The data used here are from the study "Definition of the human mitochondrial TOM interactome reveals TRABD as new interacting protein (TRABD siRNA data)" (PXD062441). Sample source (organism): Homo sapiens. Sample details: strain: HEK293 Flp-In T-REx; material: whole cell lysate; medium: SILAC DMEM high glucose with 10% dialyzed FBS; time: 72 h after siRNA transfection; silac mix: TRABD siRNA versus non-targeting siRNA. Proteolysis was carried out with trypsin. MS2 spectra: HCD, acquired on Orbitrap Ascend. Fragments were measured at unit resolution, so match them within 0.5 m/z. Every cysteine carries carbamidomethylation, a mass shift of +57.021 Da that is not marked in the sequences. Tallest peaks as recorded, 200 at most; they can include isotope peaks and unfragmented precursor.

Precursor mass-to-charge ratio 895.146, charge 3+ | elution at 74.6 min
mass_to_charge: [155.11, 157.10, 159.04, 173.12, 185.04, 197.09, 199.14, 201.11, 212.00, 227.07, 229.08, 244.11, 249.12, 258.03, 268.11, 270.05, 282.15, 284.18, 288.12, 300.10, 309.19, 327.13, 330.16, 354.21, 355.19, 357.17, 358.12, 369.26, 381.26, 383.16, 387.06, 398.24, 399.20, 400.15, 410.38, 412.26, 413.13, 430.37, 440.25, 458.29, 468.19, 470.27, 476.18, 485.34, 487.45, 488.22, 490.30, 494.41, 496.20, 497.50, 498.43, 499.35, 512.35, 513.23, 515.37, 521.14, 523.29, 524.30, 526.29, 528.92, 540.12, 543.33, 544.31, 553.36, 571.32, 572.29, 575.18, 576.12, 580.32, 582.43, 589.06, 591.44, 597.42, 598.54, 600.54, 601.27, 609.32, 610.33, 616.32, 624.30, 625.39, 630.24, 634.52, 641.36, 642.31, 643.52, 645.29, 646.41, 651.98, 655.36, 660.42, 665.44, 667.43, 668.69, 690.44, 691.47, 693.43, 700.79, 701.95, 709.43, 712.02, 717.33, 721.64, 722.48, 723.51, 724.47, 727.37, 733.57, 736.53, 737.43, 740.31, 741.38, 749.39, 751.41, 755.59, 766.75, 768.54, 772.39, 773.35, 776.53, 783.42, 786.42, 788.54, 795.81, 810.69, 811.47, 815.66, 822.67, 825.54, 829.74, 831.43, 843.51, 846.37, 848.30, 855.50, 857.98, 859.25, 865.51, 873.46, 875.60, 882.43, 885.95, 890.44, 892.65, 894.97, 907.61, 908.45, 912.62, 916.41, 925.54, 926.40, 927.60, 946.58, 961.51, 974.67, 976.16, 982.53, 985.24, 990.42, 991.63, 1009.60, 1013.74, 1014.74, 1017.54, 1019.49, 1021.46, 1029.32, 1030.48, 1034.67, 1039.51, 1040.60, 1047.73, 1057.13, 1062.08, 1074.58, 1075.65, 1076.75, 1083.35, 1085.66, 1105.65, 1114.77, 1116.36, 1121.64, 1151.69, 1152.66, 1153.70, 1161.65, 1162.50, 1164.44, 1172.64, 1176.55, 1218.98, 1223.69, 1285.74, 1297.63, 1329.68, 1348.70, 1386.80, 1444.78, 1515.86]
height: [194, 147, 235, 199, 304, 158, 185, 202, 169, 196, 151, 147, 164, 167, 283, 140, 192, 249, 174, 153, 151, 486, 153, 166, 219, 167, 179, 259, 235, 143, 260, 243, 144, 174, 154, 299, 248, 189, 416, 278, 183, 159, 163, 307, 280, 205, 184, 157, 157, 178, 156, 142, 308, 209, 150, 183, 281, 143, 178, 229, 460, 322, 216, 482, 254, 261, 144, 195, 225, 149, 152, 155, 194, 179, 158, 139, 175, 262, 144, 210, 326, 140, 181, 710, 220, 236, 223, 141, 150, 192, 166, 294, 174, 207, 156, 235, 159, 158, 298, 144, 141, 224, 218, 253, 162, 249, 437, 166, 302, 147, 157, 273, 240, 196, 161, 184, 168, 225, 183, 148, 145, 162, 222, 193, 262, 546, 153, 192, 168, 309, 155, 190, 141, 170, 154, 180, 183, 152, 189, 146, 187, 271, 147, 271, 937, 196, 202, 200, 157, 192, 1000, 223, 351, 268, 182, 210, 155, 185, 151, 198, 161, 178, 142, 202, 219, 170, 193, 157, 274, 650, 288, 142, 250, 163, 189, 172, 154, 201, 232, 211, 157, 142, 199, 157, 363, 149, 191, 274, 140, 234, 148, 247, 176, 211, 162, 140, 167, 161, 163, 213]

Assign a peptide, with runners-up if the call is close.
SLSGLLPAQTSLEYALLDAVTQQEK[Label:13C(6)15N(2)] (confidence 99%)

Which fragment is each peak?
y1 155.11, b2 201.11, y2 284.18, b3 288.12, b4-H2O 327.13, y3 412.26, b5-H2O 440.25, b5 458.29, y4-NH3 523.29, y4 540.12, a6 543.33, b6-H2O 553.36, b6 571.32, y5 641.36, y5 M+1 642.31, y7 811.47, y8 926.40, y9 1039.51, y9 M+1 1040.60, y19^2 1057.13, y10 1152.66, y10 M+1 1153.70, y11 1223.69, b13 1297.63, y12 1386.80, y13 1515.86

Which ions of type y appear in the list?
y1, y2, y3, y4, y5, y7, y8, y9, y10, y11, y12, y13 and y19.

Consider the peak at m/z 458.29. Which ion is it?
That's b5 at m/z 458.29, in other words the first 5 residues (SLSGL), charge 1+.